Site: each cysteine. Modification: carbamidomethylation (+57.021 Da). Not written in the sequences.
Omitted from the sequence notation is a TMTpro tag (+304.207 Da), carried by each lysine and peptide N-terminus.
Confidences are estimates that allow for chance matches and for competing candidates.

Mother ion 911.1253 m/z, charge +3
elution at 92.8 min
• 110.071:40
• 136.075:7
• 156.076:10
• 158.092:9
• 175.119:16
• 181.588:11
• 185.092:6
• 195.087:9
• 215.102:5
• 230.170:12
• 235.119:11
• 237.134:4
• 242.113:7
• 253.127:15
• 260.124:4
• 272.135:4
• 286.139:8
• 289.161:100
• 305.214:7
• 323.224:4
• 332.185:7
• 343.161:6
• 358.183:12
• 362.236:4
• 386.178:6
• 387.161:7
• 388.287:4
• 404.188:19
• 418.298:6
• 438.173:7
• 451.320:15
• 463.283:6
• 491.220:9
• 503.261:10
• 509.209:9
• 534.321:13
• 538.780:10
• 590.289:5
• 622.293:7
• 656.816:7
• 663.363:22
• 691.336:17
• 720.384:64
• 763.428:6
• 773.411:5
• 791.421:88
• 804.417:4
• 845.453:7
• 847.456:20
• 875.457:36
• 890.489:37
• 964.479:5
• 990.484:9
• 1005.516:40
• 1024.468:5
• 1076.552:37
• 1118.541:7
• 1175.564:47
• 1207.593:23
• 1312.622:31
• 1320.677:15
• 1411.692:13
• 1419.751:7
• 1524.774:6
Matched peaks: [(175.119, "y1 +R"), (289.161, "y3 +GG"), (404.188, "y4 +N(+0.98)"), (491.220, "y5 +S"), (590.289, "y6 +V"), (691.336, "y7 +T"), (804.417, "y8 +I"), (875.457, "y9 +A"), (990.484, "y10 +D"), (1118.541, "y11 +Q"), (1175.564, "y12 +G"), (1312.622, "y13 +H"), (656.816, "y13 2+"), (1411.692, "y14 +V"), (1524.774, "y15 +L"), (362.236, "b1 +G"), (463.283, "b2 +T"), (534.321, "b3 +A"), (663.363, "b4 +E"), (720.384, "b5 +G"), (791.421, "b6 +A"), (890.489, "b7 +V"), (1005.516, "b8 +D"), (1076.552, "b9 +A"), (1207.593, "b10 +M"), (1320.677, "b11 +L"), (1419.751, "b12 +V"), (964.479, "b17 2+"), (158.092, "y1-NH3"), (272.135, "y3-NH3"), (386.178, "y4-H2O"), (387.161, "y4-NH3"), (773.411, "b6-H2O"), (763.428, "a6"), (195.087, "int(HG)"), (215.102, "int(VD)"), (237.134, "int(VH)"), (286.139, "int(AVD)"), (343.161, "int(GAVD)"), (438.173, "int(HGQD)"), (110.071, "immonium H"), (305.214, "intact tag")]
Possible peptides:
1) GTAEGAVDAMLVHGQDAITVSN(+0.98)GGR: almost certain
Elemental formula: C107[13C]7H188N32[15N]2O41S
Calculated mass: 2730.3567 Da
Precursor error: -1.0 ppm
Cleavages seen: 23 of 24
Source protein: ER membrane protein complex subunit 1 (Emc1, Q8C7X2)
Protein positions: 82-106
Observed mass: 2730.354 Da

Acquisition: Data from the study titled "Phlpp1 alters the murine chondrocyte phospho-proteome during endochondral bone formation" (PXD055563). organism=Mus musculus. The proteins were cleaved with trypsin. For these measurements the instrument was Orbitrap Fusion Lumos.